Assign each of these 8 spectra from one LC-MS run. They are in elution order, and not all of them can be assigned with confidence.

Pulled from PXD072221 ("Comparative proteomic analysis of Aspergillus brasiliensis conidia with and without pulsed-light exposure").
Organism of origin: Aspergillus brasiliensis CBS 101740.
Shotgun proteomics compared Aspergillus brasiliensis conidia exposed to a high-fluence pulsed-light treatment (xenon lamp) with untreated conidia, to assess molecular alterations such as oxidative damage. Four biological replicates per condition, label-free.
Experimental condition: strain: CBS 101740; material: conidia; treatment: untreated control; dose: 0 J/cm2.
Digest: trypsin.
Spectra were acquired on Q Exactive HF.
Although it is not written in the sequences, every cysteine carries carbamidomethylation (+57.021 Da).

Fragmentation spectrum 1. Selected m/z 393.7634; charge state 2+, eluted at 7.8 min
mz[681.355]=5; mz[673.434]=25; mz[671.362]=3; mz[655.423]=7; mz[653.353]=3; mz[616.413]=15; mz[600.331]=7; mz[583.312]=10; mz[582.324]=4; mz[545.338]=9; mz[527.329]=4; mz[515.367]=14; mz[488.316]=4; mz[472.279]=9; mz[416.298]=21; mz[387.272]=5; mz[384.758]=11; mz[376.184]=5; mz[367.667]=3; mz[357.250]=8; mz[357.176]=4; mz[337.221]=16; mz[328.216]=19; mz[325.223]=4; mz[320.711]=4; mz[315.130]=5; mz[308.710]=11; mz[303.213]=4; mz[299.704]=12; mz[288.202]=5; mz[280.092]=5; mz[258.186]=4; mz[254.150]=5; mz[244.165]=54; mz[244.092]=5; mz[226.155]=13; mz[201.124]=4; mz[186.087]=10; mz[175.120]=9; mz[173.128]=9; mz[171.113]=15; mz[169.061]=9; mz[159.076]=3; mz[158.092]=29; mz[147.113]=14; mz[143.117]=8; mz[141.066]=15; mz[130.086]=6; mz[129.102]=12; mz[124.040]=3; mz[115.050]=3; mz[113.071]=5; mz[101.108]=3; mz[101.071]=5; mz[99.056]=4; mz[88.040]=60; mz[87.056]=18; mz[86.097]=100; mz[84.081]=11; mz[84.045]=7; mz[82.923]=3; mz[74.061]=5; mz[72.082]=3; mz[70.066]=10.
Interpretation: LGTKVLR
ID confidence: very likely, 90%
Formula: C35H67N11O9
Cleavages seen: 6 of 6
Taxon: Aspergillus brasiliensis
Labelled peaks: y1 175.120; y2 288.202; y3 387.272; y4 515.367; y4^2 258.186; y5 616.413; y5^2 308.710; y6 673.434; y6^2 337.221; b2 171.113; y1-NH3 158.092; y5-H2O^2 299.704; y6-H2O 655.423; y6-H2O^2 328.216; b3-H2O 254.150; a2 143.117; a3 244.165; p-H2O^2 384.758; int GT-H2O 141.066; int GT 159.076; imm(V) 72.082; imm(T) 74.061; imm(K-NH3) 84.081; imm(L/I) 86.097; imm(K) 101.108

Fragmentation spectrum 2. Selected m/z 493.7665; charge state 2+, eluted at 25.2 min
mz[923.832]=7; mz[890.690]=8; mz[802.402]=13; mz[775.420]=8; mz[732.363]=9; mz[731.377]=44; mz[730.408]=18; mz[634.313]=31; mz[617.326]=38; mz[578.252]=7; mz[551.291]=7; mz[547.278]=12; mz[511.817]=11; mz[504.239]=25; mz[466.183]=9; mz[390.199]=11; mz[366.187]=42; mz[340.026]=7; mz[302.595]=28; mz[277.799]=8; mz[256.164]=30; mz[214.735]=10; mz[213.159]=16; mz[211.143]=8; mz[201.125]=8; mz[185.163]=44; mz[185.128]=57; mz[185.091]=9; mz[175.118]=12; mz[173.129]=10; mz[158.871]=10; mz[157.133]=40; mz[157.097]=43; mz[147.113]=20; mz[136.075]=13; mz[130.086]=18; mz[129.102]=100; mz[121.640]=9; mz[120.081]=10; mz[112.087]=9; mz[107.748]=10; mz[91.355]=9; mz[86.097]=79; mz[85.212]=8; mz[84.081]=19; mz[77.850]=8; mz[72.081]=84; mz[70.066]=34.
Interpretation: ALAPSGLSDR
ID confidence: very likely, 90%
Formula: C41H71N13O15
Cleavages seen: 5 of 9
Taxon: Aspergillus brasiliensis
Labelled peaks: y1 175.118; y5 547.278; y6 634.313; y7^2 366.187; y8 802.402; b2 185.128; b3 256.164; a2 157.133; imm(P) 70.066; imm(L/I) 86.097; imm(R-NH3) 112.087

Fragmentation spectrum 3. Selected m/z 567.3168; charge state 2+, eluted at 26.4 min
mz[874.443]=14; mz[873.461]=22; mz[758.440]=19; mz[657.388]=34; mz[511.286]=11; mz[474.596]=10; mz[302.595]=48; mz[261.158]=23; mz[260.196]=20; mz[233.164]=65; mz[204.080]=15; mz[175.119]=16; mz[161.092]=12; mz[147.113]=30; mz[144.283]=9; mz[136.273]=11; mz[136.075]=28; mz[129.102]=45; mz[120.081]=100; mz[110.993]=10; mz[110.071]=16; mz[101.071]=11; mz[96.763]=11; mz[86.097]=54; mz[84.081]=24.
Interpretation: FLDTPGKDLK
ID confidence: likely, 70%
Labelled peaks: y1 147.113; y2 260.196; y6 657.388; y7 758.440; y8 873.461; b2 261.158; b8 874.443; y1-H2O 129.102; a2 233.164; int PGKDL 511.286; imm(K-NH3) 84.081; imm(L/I) 86.097; imm(F) 120.081

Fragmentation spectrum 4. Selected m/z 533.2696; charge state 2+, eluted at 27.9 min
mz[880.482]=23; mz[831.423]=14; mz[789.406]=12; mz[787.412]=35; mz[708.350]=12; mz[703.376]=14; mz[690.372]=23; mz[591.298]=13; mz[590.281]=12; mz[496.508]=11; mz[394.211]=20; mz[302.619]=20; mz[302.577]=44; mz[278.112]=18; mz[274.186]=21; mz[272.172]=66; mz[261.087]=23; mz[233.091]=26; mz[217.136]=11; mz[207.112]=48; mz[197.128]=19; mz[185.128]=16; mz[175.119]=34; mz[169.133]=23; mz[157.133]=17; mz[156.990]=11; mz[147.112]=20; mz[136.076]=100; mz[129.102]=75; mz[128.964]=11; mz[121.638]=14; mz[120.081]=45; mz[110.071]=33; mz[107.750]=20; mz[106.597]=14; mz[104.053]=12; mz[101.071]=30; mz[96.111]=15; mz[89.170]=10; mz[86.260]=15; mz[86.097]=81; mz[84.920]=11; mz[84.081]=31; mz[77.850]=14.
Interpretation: not identified

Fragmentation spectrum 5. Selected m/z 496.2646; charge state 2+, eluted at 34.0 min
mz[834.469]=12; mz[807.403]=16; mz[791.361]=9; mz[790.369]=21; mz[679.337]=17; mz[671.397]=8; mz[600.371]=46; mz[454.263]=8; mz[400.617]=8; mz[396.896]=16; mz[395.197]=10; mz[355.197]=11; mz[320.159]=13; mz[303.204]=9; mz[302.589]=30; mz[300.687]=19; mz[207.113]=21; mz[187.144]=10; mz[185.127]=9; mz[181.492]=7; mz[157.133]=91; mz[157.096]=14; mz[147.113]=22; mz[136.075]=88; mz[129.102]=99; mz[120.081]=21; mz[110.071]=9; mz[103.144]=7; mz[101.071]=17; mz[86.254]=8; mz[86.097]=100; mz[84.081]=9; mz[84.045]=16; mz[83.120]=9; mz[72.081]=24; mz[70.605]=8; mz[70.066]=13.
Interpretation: unknown

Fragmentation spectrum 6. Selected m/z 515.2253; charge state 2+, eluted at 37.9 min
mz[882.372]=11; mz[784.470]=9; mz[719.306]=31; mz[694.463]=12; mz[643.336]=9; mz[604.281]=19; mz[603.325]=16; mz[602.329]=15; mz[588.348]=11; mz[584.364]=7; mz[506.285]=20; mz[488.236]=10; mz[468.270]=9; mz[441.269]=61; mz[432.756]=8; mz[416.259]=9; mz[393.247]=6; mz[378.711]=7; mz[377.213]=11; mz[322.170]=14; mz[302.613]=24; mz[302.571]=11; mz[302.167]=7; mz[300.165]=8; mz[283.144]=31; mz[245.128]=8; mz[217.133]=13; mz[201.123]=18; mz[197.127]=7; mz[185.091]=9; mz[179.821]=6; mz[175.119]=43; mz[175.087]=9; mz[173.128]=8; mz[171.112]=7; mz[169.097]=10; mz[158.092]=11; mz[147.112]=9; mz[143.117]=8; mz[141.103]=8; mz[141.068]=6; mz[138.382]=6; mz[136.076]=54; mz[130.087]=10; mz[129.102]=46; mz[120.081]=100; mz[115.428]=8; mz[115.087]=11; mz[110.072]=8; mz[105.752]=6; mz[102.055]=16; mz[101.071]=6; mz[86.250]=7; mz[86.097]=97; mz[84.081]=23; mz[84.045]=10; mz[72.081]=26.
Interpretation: FYDNWER
ID confidence: likely, 80%
Labelled peaks: y1 175.119; y4 604.281; y5 719.306; y6 882.372; y1-NH3 158.092; a2 283.144; imm(E-H2O) 84.045; imm(E) 102.055; imm(F) 120.081; imm(Y) 136.076

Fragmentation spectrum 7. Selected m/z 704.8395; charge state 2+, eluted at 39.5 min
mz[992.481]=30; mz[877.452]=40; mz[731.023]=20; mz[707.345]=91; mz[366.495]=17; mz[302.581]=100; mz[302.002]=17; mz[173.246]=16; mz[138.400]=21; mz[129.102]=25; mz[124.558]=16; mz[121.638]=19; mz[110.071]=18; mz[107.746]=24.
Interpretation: SSLEDGLPQSGYR
ID confidence: very likely, 90%
Formula: C59H93N17O23
Cleavages seen: 3 of 12
Taxon: Aspergillus brasiliensis
Labelled peaks: y6 707.345; y8 877.452; y9 992.481

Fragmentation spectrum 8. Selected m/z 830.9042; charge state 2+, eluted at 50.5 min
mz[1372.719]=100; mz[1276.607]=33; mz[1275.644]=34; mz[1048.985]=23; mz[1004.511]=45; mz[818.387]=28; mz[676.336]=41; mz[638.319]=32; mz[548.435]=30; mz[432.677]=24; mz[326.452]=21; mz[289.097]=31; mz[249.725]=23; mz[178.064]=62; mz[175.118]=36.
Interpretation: CQPSAISLQPQEFR
ID confidence: very likely, 85%
Formula: C71H113N21O23S
Cleavages seen: 5 of 13
Taxon: Aspergillus brasiliensis
Labelled peaks: y1 175.118; y5 676.336; y8 1004.511; y11 1275.644; y12 1372.719; b2 289.097